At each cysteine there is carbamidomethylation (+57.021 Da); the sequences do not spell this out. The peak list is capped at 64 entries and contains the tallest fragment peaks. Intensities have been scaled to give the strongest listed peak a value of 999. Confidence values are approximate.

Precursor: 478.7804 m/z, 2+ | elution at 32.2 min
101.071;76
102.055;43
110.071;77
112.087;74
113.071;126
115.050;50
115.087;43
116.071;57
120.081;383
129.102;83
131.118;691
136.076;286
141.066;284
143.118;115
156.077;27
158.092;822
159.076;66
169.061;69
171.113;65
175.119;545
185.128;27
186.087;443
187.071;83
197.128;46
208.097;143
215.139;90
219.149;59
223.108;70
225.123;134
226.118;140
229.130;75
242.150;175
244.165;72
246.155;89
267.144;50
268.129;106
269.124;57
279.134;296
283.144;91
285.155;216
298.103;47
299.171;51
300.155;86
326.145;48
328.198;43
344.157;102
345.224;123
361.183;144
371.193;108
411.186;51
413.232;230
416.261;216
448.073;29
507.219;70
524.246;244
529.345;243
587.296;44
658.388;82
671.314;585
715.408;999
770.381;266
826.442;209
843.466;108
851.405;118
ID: LQGELAVAR, 99%
Monoisotopic mass: 955.5451 Da
Mass error: +1.2 ppm
Explained intensity: 43%
Bonds covered: 8 of 8
Observed mass: 955.546 Da
Order taken from the database: none
Annotated peaks:
Imm-Q: 101.071
Imm-E: 102.055
Imm-R-NH3: 112.087
y1-NH3: 158.092
y1: 175.119
b2-NH3: 225.123
y2-NH3: 229.130
b2: 242.150
y2: 246.155
b3: 299.171
int GEL: 300.155
y3-NH3: 328.198
y3: 345.224
int GELA: 371.193
b4-NH3: 411.186
y8-H2O²⁺: 413.232
y4: 416.261
y5: 529.345
y6: 658.388
y7: 715.408
y8-NH3: 826.442
y8: 843.466

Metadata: Taxonomy: Synechococcus elongatus PCC 7942 = FACHB-805. Proteins were cut into peptides with trypsin. Which instrument? Q Exactive.